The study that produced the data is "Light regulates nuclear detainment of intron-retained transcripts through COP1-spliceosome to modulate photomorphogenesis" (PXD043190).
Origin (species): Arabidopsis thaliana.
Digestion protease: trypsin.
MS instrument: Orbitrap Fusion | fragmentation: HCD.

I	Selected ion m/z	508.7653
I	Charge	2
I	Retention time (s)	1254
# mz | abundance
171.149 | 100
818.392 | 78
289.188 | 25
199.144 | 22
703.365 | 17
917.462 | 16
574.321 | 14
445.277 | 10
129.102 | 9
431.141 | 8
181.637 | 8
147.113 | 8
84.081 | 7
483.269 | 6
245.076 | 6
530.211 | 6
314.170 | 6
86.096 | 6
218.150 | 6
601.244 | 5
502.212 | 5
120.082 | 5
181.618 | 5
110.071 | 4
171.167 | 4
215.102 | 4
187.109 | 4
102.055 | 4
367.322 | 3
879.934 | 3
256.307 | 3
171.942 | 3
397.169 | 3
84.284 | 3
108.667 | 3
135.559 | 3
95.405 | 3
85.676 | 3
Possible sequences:
  VVDEEGVAAK - secure
Calculated monoisotopic mass: 1015.5186 Da
Explained intensity: 80%
Backbone bonds with an ion: 8 of 9
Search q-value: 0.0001
Order not fixed by the main ion series: G6-V7
Marked peaks: {"84.08": "immonium K-17", "102.06": "immonium E", "129.10": "y(1)-18", "147.11": "y(1)", "171.15": "a(2)", "187.11": "internal VD-28", "199.14": "b(2)", "215.10": "internal VD", "218.15": "y(2)", "245.08": "internal DE", "289.19": "y(3)", "314.17": "b(3)", "431.14": "internal DEEG", "445.28": "y(5)", "574.32": "y(6)", "703.37": "y(7)", "818.39": "y(8)", "917.46": "y(9)"}